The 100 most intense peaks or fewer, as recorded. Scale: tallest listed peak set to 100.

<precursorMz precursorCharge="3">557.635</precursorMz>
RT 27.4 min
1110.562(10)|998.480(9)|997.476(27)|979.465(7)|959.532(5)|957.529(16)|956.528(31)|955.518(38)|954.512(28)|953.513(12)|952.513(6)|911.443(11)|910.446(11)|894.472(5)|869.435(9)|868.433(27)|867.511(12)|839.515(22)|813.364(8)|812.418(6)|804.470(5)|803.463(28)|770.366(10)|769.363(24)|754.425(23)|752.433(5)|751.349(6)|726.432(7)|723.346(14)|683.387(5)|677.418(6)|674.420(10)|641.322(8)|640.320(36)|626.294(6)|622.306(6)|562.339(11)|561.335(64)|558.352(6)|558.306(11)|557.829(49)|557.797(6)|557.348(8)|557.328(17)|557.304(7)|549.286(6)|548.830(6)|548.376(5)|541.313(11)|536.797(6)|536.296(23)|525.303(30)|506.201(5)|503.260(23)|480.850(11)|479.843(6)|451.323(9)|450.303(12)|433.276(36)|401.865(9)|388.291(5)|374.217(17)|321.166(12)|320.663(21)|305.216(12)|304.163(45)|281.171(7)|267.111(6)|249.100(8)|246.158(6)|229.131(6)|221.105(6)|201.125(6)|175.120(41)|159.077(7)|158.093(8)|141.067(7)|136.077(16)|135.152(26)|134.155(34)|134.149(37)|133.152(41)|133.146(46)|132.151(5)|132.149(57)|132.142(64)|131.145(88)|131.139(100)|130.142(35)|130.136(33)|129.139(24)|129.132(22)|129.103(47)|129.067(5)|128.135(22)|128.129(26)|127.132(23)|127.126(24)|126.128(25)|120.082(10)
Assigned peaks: 126.128 reporter ion, 127.126 reporter ion, 127.132 reporter ion, 128.129 reporter ion, 128.135 reporter ion, 129.132 reporter ion, 129.139 reporter ion, 130.136 reporter ion, 130.142 reporter ion, 131.139 reporter ion, 131.145 reporter ion, 132.142 reporter ion, 132.149 reporter ion, 132.151 reporter ion, 133.146 reporter ion, 133.152 reporter ion, 134.149 reporter ion, 134.155 reporter ion, 135.152 reporter ion, 158.093 y1-NH3, 175.120 y1, 229.131 y2-NH3, 246.158 y2, 305.216 cleaved tag, 320.663 y5++, 321.166 y5++ isotope, 374.217 y3, 433.276 b1, 503.260 y4, 561.335 b2, 562.339 b2 isotope, 622.306 y5-H2O, 640.320 y5, 641.322 y5 isotope, 674.420 b3, 751.349 y6-H2O, 769.363 y6, 770.366 y6 isotope, 803.463 b4, 804.470 b4 isotope, 868.433 y7, 869.435 y7 isotope, 979.465 y8-H2O, 997.476 y8, 998.480 y8 isotope, 1110.562 y9
Candidate peptides:
* [TMTpro]-QQLEVEHEQAR [0.99]
Modifications: a TMTpro tag on the N-terminus
Elemental formula: C64[13C]7H116N20[15N]2O24
Monoisotopic mass: 1669.8708 Da
Intensity explained: 64%
Cleavages seen: 10 of 10
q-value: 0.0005
Organism: Mus musculus
Neutral mass: 1669.883 Da
Residues whose order the peaks leave open: none

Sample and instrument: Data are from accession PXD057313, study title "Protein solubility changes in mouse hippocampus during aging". Sample source (organism): Mus musculus. Sample details: run type: fraction series; material: hippocampus; fraction: 20. Proteins were cut into peptides with trypsin. Fragmentation by HCD; spectra measured on Orbitrap Exploris 480.